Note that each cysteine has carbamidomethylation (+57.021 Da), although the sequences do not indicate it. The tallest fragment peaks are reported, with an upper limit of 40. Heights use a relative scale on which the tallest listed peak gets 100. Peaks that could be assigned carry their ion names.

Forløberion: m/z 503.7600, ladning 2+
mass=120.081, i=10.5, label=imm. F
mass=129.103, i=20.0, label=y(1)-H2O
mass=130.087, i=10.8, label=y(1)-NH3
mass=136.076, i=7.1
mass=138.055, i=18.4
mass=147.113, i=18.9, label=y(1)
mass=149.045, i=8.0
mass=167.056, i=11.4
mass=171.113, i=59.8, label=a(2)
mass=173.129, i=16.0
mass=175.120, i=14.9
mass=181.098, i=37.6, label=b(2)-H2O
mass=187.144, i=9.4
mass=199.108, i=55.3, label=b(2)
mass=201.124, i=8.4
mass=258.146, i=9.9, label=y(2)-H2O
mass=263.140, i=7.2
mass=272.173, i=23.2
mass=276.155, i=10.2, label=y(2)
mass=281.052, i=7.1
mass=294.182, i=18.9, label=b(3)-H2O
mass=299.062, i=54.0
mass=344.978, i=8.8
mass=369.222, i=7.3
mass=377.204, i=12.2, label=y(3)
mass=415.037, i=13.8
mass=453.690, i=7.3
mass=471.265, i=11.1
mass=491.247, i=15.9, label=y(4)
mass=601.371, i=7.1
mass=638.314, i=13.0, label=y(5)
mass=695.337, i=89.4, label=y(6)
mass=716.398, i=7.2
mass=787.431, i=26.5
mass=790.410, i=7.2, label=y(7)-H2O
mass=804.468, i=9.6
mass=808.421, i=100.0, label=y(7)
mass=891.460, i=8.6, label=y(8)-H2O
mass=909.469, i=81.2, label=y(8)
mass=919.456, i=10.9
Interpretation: PTIGFNTEK (fairly confident)
Modified residues: none
Molecular formula: C45H71N11O15
Monoisotopic mass: 1005.5131 Da
Precursor error: -7.6 ppm
Intensity explained: 66%
Cleavages seen: 8 of 8
Source protein: ADP-ribosylation factor-like protein 4C (ARL4C, P56559)
Protein positions: 43-51

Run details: Sampled organism(s): Homo sapiens. Fragmented by HCD.